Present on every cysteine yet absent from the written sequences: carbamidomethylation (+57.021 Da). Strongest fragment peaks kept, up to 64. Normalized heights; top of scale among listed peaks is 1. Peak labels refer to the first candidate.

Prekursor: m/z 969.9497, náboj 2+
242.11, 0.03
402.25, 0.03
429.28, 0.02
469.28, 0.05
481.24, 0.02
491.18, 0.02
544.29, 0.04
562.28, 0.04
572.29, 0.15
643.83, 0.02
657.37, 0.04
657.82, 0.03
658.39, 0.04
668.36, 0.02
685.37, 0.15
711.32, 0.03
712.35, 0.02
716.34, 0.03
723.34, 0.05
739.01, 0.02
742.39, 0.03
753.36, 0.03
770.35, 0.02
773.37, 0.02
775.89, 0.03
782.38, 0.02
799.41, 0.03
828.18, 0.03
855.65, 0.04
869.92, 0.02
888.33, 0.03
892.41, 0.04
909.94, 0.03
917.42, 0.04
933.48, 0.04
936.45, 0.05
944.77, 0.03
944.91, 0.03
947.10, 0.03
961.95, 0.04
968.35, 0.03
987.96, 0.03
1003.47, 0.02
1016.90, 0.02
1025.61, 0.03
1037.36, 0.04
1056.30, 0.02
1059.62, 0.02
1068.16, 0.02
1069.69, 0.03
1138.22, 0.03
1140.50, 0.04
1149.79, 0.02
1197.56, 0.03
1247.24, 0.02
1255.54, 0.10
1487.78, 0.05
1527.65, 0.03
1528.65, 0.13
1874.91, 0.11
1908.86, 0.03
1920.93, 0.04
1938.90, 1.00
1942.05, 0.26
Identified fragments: 402.25 y3 +VQR, 562.28 y4 +C, 936.45 y8, 1140.50 y10 +GM(ox), 1527.65 y14, 572.29 b6, 685.37 b7 +I, 742.39 b8 +G, 799.41 b9 +G, 1003.47 b11 +GM(ox), 544.29 a6, 657.37 a7, 1938.90 prec
Candidates: {"GVAALCIGGGM(ox)GVAM(ox)CVQR": "90%"}
Calculated mass: 1937.8944 Da | Mass error: -4.9 ppm | Explained intensity: 45% | Bonds covered: 8 of 18 | Observed mass: 1937.885 Da

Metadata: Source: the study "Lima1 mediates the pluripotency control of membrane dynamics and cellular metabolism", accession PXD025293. Sample origin: Mus musculus. Sample details: treatment: proximity-dependent biotinylation of Lima1 interactors; extract: anti-biotin antibody enrichment of biotinylated peptides. The protein sample was treated with trypsin for digestion. Spectra from timsTOF Pro. Peaks come from MaxQuant's processed lists, in which most multiply charged fragments are given as 1+.